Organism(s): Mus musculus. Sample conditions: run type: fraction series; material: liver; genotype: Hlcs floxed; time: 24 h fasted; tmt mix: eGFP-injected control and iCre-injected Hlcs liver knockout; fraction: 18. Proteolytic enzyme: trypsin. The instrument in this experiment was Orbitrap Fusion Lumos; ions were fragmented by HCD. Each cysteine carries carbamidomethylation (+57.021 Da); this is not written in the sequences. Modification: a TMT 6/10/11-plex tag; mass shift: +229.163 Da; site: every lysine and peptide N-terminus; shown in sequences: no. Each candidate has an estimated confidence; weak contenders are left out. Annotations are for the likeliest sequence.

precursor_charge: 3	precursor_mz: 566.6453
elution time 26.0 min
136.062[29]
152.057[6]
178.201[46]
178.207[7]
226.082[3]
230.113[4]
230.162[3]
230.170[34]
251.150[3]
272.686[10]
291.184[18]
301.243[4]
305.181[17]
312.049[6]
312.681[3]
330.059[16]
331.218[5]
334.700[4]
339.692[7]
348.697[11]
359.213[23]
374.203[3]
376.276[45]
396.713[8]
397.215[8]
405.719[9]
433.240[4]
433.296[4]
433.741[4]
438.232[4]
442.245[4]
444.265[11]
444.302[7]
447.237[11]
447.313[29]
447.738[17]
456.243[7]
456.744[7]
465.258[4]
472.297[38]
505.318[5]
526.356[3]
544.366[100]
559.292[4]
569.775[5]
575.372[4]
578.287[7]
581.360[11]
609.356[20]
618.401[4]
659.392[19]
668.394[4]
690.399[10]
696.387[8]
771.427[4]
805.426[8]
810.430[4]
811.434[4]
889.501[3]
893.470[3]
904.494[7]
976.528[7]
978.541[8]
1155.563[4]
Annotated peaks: 376.276 = y1 | 447.313 = y2 | 544.366 = y3 | 272.686 = y3(2+) | 659.392 = y4 | 359.213 = b1 | 472.297 = b2 | 609.356 = b3 | 305.181 = b3(2+) | 696.387 = b4 | 348.697 = b4(2+) | 810.430 = b5 | 405.719 = b5(2+) | 456.243 = b6(2+) | 526.356 = y3-H2O | 339.692 = b4-H2O(2+) | 396.713 = b5-H2O(2+) | 893.470 = b6-H2O | 447.237 = b6-H2O(2+) | 331.218 = a1 | 444.302 = a2 | 581.360 = a3 | 668.394 = a4 | 230.113 = int. TQ | 251.150 = int. LH | 230.170 = cleaved tag | 456.744 = b6(2+) 13C
Peptide call: ELHSNTQDPAK (prob. 99%)
Elemental formula: C67[13C]8H122N18[15N]2O24; Precursor error: -0.5 ppm; Share of listed intensity explained: 60%; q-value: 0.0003; Protein's organism: Mus musculus; Observed mass: 1696.914 Da